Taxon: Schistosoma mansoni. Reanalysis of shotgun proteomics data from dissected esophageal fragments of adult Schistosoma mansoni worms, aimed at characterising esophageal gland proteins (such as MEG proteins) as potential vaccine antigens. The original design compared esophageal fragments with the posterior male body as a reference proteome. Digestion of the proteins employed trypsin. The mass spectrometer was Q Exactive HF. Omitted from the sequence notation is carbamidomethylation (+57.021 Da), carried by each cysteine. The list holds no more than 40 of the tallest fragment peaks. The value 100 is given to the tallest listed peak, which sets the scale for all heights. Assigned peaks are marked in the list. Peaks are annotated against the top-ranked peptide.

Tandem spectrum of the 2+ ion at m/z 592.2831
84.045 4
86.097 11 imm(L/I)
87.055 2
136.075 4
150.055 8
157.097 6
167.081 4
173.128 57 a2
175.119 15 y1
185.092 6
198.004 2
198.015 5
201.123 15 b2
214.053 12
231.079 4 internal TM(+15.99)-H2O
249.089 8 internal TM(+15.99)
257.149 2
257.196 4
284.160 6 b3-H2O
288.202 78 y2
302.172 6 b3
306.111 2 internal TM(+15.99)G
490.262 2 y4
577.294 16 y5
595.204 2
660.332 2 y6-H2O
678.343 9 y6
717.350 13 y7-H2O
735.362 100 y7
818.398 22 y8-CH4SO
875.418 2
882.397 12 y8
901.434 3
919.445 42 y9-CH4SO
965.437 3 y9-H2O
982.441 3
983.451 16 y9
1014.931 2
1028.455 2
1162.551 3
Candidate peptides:
1) SITM(+15.99)GTSSDIR | 0.99
Theoretical neutral mass: 1182.5551 Da; Precursor error: -2.9 ppm; Cleavages seen: 8 of 10; Order not fixed by the main ion series: S1-I2, S8-D9